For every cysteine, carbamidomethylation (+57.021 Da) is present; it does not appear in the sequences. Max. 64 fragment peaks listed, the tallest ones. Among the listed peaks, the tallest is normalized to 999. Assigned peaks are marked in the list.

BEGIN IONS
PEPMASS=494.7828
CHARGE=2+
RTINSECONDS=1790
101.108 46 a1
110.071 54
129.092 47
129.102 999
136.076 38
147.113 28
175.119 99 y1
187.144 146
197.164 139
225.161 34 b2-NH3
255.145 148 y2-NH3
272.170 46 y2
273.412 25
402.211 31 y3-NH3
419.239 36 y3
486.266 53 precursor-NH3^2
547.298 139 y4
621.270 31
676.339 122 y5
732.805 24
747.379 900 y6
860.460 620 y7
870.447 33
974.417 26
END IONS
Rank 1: KLAEQFPR
Estimated confidence: very strong, 99%
Formula: C45H73N13O12; Error: +0.9 ppm; Intensity explained: 59%; Bonds covered: 7 of 7; Protein match: Transcription factor BTF3 homolog 4 (BTF3L4, Q96K17); Species: Homo sapiens

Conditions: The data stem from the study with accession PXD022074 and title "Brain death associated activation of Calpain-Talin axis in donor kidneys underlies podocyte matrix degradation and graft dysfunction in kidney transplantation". The sample originates from Homo sapiens. Sample conditions: run type: fraction series; material: kidney cortex biopsy, pooled; fraction: gel slice 21. Proteins were subjected to digestion with trypsin. Instrument for these spectra: Q Exactive HF.